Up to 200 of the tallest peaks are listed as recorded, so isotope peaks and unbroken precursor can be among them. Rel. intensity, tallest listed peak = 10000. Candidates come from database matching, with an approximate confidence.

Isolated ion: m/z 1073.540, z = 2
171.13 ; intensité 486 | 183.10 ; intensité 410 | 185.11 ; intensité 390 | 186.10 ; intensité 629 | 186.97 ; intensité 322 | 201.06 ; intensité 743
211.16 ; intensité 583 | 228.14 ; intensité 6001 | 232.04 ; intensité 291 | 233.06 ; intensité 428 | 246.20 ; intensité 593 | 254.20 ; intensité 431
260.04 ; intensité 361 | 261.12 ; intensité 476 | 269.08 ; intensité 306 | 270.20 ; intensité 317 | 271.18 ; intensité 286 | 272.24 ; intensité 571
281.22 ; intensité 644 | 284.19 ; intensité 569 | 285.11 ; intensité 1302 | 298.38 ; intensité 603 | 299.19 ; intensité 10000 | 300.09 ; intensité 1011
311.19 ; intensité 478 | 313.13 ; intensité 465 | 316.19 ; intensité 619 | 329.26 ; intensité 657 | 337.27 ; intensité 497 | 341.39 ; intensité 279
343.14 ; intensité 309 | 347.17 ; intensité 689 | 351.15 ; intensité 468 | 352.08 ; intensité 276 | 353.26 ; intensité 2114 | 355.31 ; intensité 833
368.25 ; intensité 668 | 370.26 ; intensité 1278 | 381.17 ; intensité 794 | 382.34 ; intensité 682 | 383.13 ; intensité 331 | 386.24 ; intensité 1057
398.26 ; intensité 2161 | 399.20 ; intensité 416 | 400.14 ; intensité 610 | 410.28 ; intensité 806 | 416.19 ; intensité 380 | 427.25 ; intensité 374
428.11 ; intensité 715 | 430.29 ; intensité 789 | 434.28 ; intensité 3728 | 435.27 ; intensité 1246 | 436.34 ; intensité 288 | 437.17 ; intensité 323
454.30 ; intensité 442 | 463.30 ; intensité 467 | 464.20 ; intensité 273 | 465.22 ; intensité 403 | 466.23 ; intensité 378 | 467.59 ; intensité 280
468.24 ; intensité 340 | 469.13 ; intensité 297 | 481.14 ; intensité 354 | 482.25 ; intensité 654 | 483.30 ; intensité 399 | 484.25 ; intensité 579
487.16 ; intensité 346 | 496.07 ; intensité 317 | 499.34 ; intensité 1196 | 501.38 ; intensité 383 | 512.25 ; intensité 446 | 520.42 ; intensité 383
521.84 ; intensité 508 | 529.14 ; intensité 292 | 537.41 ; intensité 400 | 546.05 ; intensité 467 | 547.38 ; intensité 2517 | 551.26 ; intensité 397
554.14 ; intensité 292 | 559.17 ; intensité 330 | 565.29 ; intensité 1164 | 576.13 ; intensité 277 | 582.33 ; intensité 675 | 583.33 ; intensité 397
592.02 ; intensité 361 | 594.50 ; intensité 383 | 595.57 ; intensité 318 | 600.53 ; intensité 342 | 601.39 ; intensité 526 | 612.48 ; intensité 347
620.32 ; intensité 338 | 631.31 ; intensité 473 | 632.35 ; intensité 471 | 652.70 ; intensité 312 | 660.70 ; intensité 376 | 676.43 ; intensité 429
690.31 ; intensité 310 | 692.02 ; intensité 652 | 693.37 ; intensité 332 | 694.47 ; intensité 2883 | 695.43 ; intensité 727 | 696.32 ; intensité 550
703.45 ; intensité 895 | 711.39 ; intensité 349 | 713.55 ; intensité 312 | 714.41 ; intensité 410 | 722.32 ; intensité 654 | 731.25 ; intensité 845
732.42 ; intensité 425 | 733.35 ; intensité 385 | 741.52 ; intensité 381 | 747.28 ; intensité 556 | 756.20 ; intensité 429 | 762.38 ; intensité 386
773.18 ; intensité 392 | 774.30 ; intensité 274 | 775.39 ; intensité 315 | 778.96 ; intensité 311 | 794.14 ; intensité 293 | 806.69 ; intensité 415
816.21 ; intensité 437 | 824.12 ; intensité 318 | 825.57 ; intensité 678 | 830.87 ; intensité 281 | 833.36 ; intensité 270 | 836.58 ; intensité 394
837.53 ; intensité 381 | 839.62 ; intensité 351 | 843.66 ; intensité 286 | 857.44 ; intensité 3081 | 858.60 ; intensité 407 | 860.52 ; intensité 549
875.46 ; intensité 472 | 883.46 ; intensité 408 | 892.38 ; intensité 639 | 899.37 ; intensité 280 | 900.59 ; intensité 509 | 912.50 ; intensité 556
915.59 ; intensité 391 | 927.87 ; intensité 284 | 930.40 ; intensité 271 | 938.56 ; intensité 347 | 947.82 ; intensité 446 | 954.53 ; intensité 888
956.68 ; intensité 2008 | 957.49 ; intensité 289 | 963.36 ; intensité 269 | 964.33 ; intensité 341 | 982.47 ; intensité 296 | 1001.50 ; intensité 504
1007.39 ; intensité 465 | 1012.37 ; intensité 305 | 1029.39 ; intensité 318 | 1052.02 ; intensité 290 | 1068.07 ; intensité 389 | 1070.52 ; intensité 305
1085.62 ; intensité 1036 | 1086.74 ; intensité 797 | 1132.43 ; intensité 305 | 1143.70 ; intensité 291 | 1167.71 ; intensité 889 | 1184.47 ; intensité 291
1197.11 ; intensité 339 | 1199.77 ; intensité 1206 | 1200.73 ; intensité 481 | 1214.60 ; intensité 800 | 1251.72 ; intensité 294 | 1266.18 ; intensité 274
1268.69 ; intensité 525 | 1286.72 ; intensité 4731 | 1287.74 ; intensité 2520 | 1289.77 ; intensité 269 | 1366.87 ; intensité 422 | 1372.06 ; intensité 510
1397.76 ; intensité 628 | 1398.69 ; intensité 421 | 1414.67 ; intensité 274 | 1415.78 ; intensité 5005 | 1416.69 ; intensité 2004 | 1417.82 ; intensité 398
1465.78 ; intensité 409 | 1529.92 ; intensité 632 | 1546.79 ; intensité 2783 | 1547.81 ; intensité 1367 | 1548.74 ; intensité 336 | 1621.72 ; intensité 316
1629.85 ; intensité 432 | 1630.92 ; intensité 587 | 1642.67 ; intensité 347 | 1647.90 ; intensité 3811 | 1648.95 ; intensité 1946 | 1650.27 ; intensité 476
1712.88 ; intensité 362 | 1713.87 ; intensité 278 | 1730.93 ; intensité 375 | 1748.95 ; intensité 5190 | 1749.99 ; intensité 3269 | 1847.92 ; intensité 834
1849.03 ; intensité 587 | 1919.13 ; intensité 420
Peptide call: LNAVTTMESNEVYFISTVK
Conf.: very high, 99%
Mods: none; Molecular formula: C95H152N22O32S; Share of listed intensity explained: 56%; Backbone bonds with an ion: 15 of 18; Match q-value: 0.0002; Protein match: Bacterial Pleckstrin homology domain-containing protein (Ccel_0393, B8I5W1); Protein's organism: Ruminiclostridium cellulolyticum; Neutral mass: 2145.065 Da; Order taken from the database: L1-N2, S16-T17, V18-K19
Fragment annotation:
| m/z | ion |
|---|---|
| 211.16 | b2-NH3 |
| 228.14 | b2 |
| 246.20 | y2 |
| 281.22 | b3-H2O |
| 299.19 | b3 |
| 329.26 | y3-H2O |
| 370.26 | a4 |
| 381.17 | b4-NH3 |
| 398.26 | b4 |
| 399.20 | b4 isotope |
| 434.28 | y4 |
| 435.27 | y4 isotope |
| 482.25 | b5-NH3 |
| 499.34 | b5 |
| 547.38 | y5 |
| 582.33 | b6-H2O |
| 676.43 | y6-H2O |
| 694.47 | y6 |
| 695.43 | y6 isotope |
| 703.45 | a7 |
| 714.41 | b7-NH3 |
| 731.25 | b7 |
| 732.42 | b7 isotope |
| 857.44 | y7 |
| 858.60 | y7 isotope |
| 860.52 | b8 |
| 938.56 | y8-H2O |
| 956.68 | y8 |
| 957.49 | y8 isotope |
| 1085.62 | y9 |
| 1086.74 | y9 isotope |
| 1199.77 | y10 |
| 1200.73 | y10 isotope |
| 1268.69 | y11-H2O |
| 1286.72 | y11 |
| 1287.74 | y11 isotope |
| 1397.76 | y12-H2O |
| 1415.78 | y12 |
| 1416.69 | y12 isotope |
| 1546.79 | y13 |
| 1547.81 | y13 isotope |
| 1629.85 | y14-H2O |
| 1647.90 | y14 |
| 1648.95 | y14 isotope |
| 1712.88 | b15 |
| 1713.87 | b15 isotope |
| 1748.95 | y15 |
| 1749.99 | y15 isotope |
| 1847.92 | y16 |
| 1849.03 | y16 isotope |

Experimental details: Experimental condition: organism: Ruminiclostridium cellulolyticum + Desulfovibrio vulgaris + Methanospirillum hungatei + Methanosaeta concilii; strain: H10 + Hildenborough + JF-1 + GP6; material: cells (quad-culture cell pellet); medium: modified VM medium with 10 g/L cellulose. Digestion protease: trypsin. Fragmentation was carried out by HCD, with LTQ Orbitrap Elite as the instrument. Fragments were measured at unit resolution, so match them within 0.5 m/z.